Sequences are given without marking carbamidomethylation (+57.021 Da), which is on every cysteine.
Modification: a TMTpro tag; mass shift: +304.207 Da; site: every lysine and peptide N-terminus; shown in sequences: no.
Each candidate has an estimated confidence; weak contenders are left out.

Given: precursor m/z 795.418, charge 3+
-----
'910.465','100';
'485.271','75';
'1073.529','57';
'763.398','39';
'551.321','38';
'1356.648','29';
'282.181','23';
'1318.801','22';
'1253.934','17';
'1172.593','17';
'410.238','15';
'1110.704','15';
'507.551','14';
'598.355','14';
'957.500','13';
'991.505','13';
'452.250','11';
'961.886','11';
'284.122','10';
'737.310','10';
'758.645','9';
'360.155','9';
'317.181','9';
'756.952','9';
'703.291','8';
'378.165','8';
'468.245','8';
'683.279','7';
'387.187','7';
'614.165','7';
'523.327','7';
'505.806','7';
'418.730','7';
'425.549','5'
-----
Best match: M[Oxidation]VPDFYVDSIADLLPALQG (0.99)
PTMs: oxidation on M1
Bonds covered: 9 of 18
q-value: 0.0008
Organism: Homo sapiens
Measured neutral mass: 2383.232 Da
Interpreted peaks: LPA internal at 282.181 | y3 at 317.181 | PDF internal at 360.155 | YVD internal at 378.165 | DSIA internal at 387.187 | PALQ internal at 410.238 | b1 at 452.250 | y5-NH3 at 468.245 | y5 at 485.271 | a2 at 523.327 | b2 at 551.321 | y6 at 598.355 | PDFYVD internal at 737.310 | b4 at 763.398 | b5 at 910.465 | b6 at 1073.529 | b7 at 1172.593 | b9-H2O at 1356.648

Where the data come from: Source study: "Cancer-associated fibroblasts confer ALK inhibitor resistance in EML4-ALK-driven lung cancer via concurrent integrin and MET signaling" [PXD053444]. The material is from Homo sapiens. Recorded for this sample: run type: fraction series; extract: whole proteome (no phospho-enrichment); tmt channels: vehicle (DMSO) or ALK inhibitor (AL1), monoculture or coculture with fibroblasts, 4 replicates each; fraction: 18. Cleavage enzyme: trypsin. The peptides were measured on Q Exactive.